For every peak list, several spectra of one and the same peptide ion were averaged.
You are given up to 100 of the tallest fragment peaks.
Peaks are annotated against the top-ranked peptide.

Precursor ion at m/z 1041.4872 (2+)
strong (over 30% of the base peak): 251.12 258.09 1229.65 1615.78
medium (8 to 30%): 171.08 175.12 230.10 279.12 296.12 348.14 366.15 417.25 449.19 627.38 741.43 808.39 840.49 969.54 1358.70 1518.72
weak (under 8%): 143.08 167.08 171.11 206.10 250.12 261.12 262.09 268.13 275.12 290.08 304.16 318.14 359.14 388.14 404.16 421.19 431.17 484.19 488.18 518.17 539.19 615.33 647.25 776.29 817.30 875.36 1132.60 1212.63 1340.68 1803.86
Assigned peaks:
175.12: y1+ +R
304.16: y2+ +E
417.25: y3+ +L
627.38: y5+ +PI
741.43: y6+ +N
840.49: y7+ +V
969.54: y8+ +E
1132.60: y9+ +Y
1229.65: y10+ +P
615.33: y10++
1358.70: y11+ +E
1518.72: y12+ +C[Carbamidomethyl]
1615.78: y13+ +P
808.39: y13++
1803.86: y15+ +ST
279.12: b2+ +MF
366.15: b3+ +S
1212.63: y10-NH3+
1340.68: y11-H2O+
348.14: b3-H2O+
449.19: b4-H2O+
251.12: a2+
230.10: internal PC[Carbamidomethyl]-CO
258.09: internal PC[Carbamidomethyl]
261.12: internal PY
262.09: internal C[Carbamidomethyl]E-CO
290.08: internal C[Carbamidomethyl]E
359.14: internal TPC[Carbamidomethyl]
484.19: internal PC[Carbamidomethyl]EP
488.18: internal TPC[Carbamidomethyl]E
647.25: internal PC[Carbamidomethyl]EPY
776.29: internal PC[Carbamidomethyl]EPYE
Sequence: MFSTPC[Carbamidomethyl]EPYEVNPILER [99%]
Calculated mass: 2080.9598 Da; Matched intensity: 87%; Cleavages seen: 14 of 16; Source protein: Citrate synthase (gltA, P0ABH7)

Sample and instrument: Organism(s): Escherichia coli. MS2 fragmentation method: HCD.